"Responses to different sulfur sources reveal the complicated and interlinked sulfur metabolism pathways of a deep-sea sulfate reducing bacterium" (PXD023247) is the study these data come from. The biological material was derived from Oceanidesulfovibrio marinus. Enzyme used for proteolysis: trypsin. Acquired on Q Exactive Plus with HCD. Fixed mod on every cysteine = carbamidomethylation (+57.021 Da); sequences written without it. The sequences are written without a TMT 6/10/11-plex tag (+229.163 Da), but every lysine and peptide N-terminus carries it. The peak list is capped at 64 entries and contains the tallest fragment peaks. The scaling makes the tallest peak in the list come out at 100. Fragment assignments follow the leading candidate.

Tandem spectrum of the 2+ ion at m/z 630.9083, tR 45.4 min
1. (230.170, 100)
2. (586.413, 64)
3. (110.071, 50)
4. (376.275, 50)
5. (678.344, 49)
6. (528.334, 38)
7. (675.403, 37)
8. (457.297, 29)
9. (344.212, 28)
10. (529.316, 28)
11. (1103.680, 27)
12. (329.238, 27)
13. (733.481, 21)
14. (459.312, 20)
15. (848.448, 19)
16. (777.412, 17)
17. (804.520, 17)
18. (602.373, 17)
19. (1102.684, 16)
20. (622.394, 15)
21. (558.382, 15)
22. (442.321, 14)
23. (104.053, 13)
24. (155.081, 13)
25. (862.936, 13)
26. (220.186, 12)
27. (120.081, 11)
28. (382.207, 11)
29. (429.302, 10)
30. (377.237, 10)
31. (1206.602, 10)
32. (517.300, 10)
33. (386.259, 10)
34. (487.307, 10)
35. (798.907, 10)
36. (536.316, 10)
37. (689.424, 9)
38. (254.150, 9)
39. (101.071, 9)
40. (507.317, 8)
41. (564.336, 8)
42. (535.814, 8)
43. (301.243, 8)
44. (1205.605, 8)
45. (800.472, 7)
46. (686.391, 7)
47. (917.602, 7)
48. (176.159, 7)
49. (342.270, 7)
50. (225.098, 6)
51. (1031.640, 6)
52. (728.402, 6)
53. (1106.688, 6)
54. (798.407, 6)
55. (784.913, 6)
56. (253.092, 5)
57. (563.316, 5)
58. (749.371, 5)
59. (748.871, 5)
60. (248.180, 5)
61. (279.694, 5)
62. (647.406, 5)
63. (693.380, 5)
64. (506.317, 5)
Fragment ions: 376.275 [y1 +K], 586.413 [y3 +PL], 733.481 [y4 +F], 804.520 [y5 +A], 917.602 [y6 +I], 344.212 [b1 +N], 457.297 [b2 +I], 528.334 [b3 +A], 675.403 [b4 +F], 429.302 [a2], 647.406 [a4], 622.394 [precursor-17^2+], 120.081 [imm. F], 230.170 [cleaved tag]
Call: NIAFPLK
Conf.: 0.55
Alternatives: NLAFPLK, 0.45
Precursor neutral mass: 1259.802 Da